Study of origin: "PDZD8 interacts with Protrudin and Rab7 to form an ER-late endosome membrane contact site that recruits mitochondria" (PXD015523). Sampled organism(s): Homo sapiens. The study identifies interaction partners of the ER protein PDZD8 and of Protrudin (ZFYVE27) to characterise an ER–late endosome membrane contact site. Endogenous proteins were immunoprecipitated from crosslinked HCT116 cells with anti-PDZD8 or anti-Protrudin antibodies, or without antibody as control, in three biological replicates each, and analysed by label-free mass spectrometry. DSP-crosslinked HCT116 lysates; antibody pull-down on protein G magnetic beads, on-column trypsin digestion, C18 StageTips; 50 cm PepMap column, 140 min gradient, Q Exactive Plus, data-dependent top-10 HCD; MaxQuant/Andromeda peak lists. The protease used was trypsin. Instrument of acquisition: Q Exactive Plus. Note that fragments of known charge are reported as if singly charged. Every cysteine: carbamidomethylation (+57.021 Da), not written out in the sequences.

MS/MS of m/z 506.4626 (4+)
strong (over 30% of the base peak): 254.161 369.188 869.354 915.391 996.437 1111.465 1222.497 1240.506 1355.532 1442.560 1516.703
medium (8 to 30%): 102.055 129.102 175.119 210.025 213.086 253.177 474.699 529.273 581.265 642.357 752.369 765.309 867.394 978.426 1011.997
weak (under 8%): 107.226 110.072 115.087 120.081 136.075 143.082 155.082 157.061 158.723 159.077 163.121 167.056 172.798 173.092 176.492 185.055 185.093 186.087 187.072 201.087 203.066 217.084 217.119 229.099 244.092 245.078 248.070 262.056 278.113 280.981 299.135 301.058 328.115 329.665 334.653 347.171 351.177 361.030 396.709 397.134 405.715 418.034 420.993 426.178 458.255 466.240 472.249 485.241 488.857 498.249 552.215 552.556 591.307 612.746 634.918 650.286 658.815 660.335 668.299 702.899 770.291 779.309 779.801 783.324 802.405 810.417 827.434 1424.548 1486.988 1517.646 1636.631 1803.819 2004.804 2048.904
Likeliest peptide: RPDPDSDEDEDYERER
Confidence: 99%
Calculated mass: 2021.8199 Da; Mass error: +0.7 ppm; Intensity explained: 57%; Protein: Splicing factor 45 (RBM17, Q96I25); Protein positions: 150-165; Species: Homo sapiens
Ions assigned: y1 (175.119); y5 (752.369); y6 (867.394); y7 (996.437); y8 (1111.465); y9 (1240.506); y10 (1355.532); y11 (1442.560); y13³⁺ (552.215); b2 (254.161); b3 (369.188); b4 (466.240); b5 (581.265); b6 (668.299); b6²⁺ (334.653); b7 (783.324); y7-H2O (978.426); y9-H2O (1222.497); y11-H2O (1424.548); y12-H2O²⁺ (770.291); y13-H2O (1636.631); b3-H2O (351.177); b6-H2O (650.286); b7-H2O (765.309); int. DS-H2O (185.055); int. PD-CO (185.093); int. DS (203.066); int. PD (213.086); int. DE-CO (217.084); int. DE (245.078); int. DPD (328.115); imm. E (102.055); imm. Y (136.075)